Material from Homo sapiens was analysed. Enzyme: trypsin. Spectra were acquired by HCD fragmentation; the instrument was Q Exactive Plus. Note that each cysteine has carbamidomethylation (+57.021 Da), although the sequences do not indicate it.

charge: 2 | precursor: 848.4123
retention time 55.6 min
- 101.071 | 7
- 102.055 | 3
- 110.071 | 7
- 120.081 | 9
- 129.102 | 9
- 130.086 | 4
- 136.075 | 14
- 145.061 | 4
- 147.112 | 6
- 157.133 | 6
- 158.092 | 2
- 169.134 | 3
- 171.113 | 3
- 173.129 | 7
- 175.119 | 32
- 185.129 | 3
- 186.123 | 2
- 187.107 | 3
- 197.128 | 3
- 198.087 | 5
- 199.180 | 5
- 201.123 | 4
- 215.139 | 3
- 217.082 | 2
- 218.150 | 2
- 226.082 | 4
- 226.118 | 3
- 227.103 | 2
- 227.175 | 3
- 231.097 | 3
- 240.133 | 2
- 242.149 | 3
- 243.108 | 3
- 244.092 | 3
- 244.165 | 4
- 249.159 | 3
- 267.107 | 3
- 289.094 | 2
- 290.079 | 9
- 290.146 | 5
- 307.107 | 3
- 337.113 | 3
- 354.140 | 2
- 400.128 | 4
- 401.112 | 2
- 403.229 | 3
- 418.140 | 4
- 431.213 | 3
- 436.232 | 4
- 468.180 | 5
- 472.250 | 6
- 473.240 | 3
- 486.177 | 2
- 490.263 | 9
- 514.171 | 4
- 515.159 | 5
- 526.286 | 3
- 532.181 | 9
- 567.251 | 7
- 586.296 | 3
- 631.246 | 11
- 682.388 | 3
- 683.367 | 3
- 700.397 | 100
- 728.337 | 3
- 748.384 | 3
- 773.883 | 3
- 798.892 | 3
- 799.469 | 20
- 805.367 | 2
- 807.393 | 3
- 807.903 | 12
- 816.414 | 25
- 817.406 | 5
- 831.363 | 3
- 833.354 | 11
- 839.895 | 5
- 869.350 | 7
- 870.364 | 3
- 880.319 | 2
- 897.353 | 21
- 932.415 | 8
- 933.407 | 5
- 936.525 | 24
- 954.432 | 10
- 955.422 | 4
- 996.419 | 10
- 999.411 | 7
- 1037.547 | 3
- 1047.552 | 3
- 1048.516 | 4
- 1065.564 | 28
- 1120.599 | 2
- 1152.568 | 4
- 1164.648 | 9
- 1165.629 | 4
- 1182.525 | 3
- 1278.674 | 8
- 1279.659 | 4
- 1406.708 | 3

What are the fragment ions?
{"700.397": "y6", "175.119": "y1", "1065.564": "y9", "816.414": "precursor-CH4SO++", "936.525": "y8", "897.353": "b7", "799.469": "y7", "833.354": "b7-CH4SO", "631.246": "b5", "996.419": "b8", "290.079": "b2", "532.181": "b4", "490.263": "y4", "1164.648": "y10", "932.415": "b8-CH4SO", "1278.674": "y11", "110.071": "imm(H)", "567.251": "b5-CH4SO", "869.350": "a7", "173.129": "int. LS-CO", "101.071": "imm(Q)", "472.250": "y4-H2O", "839.895": "precursor-NH3++", "290.146": "y2", "515.159": "b4-NH3", "468.180": "b4-CH4SO", "400.128": "b3-H2O", "226.082": "b2-CH4SO", "418.140": "b3", "514.171": "b4-H2O", "201.123": "int. LS", "243.108": "int. QN", "102.055": "imm(E)", "197.128": "int. VP", "526.286": "int. PLSLD", "267.107": "int. EH", "403.229": "y3", "1047.552": "y9-H2O", "473.240": "y4-NH3", "683.367": "y6-NH3", "169.134": "int. VP-CO", "682.388": "y6-H2O", "401.112": "b3-NH3", "880.319": "b7-NH3", "354.140": "b3-CH4SO", "158.092": "y1-NH3"}

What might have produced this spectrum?
[+27.9949]-NM[+15.9949]QNVEHVPLSLDR
Est. probability: 0.90

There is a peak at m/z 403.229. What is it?
m/z: 403.229 | Ion: y3 | Description: the last 3 residues (LDR), charge 1+

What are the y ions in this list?
y1, y2, y3, y4, y6, y7, y8, y9, y10 and y11.